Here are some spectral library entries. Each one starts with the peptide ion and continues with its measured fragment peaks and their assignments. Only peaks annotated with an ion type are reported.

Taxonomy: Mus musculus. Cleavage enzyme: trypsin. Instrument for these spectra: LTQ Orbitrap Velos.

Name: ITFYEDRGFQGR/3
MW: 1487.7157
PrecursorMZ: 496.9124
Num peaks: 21
112.09 12 Imm-R-17
120.08 100 Imm-F
136.08 78 Imm-Y
158.09 17 y1-17
175.12 35 y1
187.14 46 a2
197.13 10 b2-18
221.13 57 int TF-28
232.14 11 y2
249.12 14 int TF
352.19 8 y6-17^2
360.20 8 y3
360.70 61 y6^2
418.21 43 y7^2
482.73 14 y8^2
637.80 56 y10^2
688.32 42 y11^2
703.37 11 y6-17
818.39 18 y7-17
947.43 21 y8-17
1110.50 17 y9-17
Reliability: confident

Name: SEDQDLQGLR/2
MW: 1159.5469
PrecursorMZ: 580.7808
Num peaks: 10
86.10 87 Imm-L/I
101.07 22 Imm-Q
102.05 16 Imm-E
158.09 18 y1-17
175.12 100 y1
189.09 39 a2
217.08 23 b2
345.23 18 y3
586.37 22 y5
701.39 16 y6
Reliability: confident